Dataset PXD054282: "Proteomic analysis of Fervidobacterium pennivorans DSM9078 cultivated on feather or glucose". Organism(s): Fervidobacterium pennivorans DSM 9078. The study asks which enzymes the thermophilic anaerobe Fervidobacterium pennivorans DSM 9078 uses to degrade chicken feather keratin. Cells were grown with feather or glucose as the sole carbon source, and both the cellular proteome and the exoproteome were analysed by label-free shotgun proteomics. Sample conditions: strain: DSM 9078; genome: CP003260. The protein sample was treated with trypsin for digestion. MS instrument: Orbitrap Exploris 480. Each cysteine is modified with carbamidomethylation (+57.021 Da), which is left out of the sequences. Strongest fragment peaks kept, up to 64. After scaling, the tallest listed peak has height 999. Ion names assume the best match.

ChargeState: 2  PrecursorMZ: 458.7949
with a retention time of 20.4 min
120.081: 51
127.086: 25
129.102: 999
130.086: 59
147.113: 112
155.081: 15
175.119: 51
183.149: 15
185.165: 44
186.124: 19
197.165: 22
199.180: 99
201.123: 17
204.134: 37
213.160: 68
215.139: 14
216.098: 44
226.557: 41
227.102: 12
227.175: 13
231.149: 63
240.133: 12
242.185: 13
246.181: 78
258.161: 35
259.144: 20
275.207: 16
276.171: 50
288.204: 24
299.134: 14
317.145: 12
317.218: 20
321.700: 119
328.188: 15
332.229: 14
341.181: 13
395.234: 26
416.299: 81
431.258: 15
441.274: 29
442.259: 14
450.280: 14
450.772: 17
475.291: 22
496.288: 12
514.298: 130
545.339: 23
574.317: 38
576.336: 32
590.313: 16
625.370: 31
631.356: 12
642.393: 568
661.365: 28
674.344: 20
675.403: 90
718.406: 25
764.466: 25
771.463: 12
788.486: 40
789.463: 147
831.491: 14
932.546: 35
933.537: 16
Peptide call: unidentified
Precursor neutral mass: 915.575 Da
Several fragments fit a peptide of similar m/z: LISQTIKDEAKK, charge 3, m/z 458.60; its peaks: 147.113 = y1 | 227.175 = b2 | 275.207 = y2 | 475.291 = y4 | 590.313 = y5 | 718.406 = y6 | 831.491 = y7 | 932.546 = y8